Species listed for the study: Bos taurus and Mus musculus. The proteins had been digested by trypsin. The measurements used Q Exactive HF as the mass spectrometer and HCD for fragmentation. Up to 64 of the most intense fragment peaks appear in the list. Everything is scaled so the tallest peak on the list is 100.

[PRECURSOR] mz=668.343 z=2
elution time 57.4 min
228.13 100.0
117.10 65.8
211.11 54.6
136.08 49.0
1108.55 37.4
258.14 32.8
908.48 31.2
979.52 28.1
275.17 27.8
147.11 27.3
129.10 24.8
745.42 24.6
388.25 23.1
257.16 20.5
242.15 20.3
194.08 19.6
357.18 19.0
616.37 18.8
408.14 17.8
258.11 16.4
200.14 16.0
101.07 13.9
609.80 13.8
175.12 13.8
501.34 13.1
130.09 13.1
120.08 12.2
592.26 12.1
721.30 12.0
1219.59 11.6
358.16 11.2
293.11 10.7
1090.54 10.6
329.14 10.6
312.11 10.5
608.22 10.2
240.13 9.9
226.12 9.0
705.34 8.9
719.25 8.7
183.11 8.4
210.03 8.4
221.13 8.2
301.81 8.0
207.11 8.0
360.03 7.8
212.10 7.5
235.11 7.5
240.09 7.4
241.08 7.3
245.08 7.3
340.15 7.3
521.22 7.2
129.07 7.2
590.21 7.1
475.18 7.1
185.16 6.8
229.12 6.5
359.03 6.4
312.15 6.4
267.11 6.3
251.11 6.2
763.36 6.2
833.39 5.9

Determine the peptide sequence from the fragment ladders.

The precursor's neutral mass is 1334.671 Da, given m/z 668.343 and charge 2+.

The y ladder begins at 19.018 (water plus a proton) and is read from the C-terminus:
y1 147.11: +128.09 = K
y2 275.17: +128.06 = Q
y3 388.25: +113.08 = L/I
y4 501.34: +113.09 = L/I
y5 616.37: +115.03 = D
y6 745.42: +129.05 = E
y7 908.48: +163.06 = Y
y8 979.52: +71.04 = A
y9 1108.55: +129.03 = E
From the last y ion up to MH+: 227.13 = a gap consistent with A + R, or L/I + N, or Q + V

b fragments, read from the N-terminus, starting with one proton (1.007):
b2 228.13: +227.12 = a gap consistent with A + R, or L/I + N, or Q + V
b3 357.18: +129.05 = E

So far the sequence reads (227.12 Da)EAYEDLLQK, with masses in place of the unread parts. Any L could be I.

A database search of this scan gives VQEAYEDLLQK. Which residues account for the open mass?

227.12: VQ, 227.127 by calculation
Peptide mass: 1334.672 Da (calculated).

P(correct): 0.99
Labelled peaks: y1 at 147.11 | y2 at 275.17 | y3 at 388.25 | y4 at 501.34 | y5 at 616.37 | y6 at 745.42 | y7 at 908.48 | y8 at 979.52 | y9 at 1108.55 | b2 at 228.13 | b3 at 357.18 | y1-H2O at 129.10 | y1-NH3 at 130.09 | y2-H2O at 257.16 | y2-NH3 at 258.14 | y9-H2O at 1090.54 | y10-NH3 at 1219.59 | y10-H2O^2+ at 609.80 | b2-NH3 at 211.11 | b3-NH3 at 340.15 | a2 at 200.14 | AY-CO internal at 207.11 | DL internal at 229.12 | AY internal at 235.11 | LQ internal at 242.15 | ED internal at 245.08 | QE internal at 258.11 | YE internal at 293.11 | QEA internal at 329.14 | EDL internal at 358.16 | YED internal at 408.14 | YEDL internal at 521.22 | immonium Q at 101.07 | immonium Y at 136.08